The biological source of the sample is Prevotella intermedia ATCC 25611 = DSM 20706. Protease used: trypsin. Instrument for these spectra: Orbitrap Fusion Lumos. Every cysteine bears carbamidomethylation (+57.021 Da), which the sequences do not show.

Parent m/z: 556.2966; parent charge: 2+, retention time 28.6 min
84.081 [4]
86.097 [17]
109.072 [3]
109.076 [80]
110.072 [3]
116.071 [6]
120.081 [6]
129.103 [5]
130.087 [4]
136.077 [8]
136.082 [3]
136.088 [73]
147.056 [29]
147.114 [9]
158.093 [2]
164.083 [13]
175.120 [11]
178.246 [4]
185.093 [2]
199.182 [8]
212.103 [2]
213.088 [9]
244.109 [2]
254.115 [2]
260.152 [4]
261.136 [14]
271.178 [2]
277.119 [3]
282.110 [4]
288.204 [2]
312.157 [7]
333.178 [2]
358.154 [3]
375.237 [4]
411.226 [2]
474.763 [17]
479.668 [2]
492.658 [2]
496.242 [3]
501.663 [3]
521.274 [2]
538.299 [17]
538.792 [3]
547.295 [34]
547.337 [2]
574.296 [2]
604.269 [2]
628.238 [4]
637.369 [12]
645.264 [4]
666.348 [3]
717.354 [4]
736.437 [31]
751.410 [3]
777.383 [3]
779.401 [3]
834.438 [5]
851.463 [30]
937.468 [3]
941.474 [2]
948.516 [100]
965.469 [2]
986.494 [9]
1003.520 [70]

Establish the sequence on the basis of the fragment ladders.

From precursor m/z 556.2966 and charge 2+, the neutral mass comes to 1110.579 Da.

y series from the C-terminal end, starting value H2O + H+ (19.018):
y1 175.120: +156.102 = R
y2 288.204: +113.084 = L/I
y3 375.237: +87.033 = S
y4 538.299: +163.062 = Y
y5 637.369: +99.070 = V
y6 736.437: +99.068 = V
y7 851.463: +115.026 = D
y8 948.516: +97.053 = P
The whole peptide (MH+) lies 163.07 above the last y ion, matching a mass that would fit Y

b series, read from the N-terminus, starting from a proton (1.007):
b1 164.083: +163.076 = a mass that would fit Y
b2 261.136: +97.053 = P
b ion 574.296: +313.160 = residues left unassigned
b ion 937.468: +363.172 = residues left unassigned
Subtract the last b ion from the whole peptide (MH+, less water): 156.11 = R

These singly charged ions give only part of the sequence: [gap 163.076]PDVVYSLR. Leu and Ile weigh the same, so both are written L.

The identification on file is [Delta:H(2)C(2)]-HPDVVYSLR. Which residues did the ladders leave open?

The gap of 163.076 is [Delta:H(2)C(2)]-H, calculated 163.075.
The peptide's calculated mass is 1110.582 Da.

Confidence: very likely, 85%
Fragment assignments:
86.097  imm. L/I
110.072  imm. H
136.077  imm. Y
136.088  a1
158.093  y1-17
164.083  b1
175.120  y1
185.093  internal-PD-28
213.088  internal-PD
261.136  b2
271.178  y2-17
288.204  y2
312.157  internal-PDV
358.154  b3-18
375.237  y3
411.226  internal-PDVV
474.763  y8^2
521.274  y4-17
538.299  y4
547.295  parent-18^2
574.296  b5
637.369  y5
736.437  y6
834.438  y7-17
851.463  y7
937.468  b8
948.516  y8